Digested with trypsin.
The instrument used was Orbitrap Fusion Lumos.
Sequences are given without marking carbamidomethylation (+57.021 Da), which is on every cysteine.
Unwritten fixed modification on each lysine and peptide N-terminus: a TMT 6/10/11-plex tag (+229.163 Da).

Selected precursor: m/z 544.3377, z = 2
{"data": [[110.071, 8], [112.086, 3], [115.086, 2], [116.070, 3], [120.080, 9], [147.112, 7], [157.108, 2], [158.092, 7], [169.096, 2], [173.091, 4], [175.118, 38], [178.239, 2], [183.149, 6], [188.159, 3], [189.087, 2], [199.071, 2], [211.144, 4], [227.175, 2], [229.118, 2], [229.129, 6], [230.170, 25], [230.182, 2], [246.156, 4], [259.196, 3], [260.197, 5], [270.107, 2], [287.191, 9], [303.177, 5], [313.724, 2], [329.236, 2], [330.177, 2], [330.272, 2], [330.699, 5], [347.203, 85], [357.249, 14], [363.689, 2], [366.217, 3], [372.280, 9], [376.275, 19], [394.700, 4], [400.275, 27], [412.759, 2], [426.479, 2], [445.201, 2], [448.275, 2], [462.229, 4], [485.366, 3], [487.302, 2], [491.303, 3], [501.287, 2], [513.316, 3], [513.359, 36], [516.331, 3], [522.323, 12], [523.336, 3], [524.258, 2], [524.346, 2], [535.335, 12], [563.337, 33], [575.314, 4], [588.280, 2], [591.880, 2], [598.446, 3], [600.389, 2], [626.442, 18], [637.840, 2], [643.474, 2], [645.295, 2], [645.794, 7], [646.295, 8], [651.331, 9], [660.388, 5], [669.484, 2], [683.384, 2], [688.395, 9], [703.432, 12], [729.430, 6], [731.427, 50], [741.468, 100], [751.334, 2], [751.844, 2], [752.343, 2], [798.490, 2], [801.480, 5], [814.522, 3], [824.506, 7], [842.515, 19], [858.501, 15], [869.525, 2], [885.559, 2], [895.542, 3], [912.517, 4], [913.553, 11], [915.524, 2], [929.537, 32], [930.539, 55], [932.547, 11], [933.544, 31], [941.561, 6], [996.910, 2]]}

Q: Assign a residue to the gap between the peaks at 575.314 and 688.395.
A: The residue matching the gap of 113.081 is leucine or isoleucine (L/I), residue mass 113.084.

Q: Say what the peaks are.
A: 175.12 y1 +R, 246.16 y2 +A, 347.20 y3 +T, 462.23 y4 +D, 575.31 y5 +I, 688.40 y6 +L, 801.48 y7 +I, 287.19 b1 +G, 400.28 b2 +I, 513.36 b3 +L, 626.44 b4 +I, 741.47 b5 +D, 842.52 b6 +T, 913.55 b7 +A, 157.11 y1-H2O, 158.09 y1-NH3, 229.13 y2-NH3, 330.18 y3-NH3, 445.20 y4-NH3, 824.51 b6-H2O, 895.54 b7-H2O, 259.20 a1, 372.28 a2, 485.37 a3, 598.45 a4, 814.52 a6, 885.56 a7, 535.34 precursor-H2O^2, 173.09 int. TA, 227.18 int. IL, 229.12 int. ID, 112.09 immonium R-NH3, 230.17 cleaved tag

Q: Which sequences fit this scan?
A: GILIDTAR
Estimated probability: 99%
Runners-up: none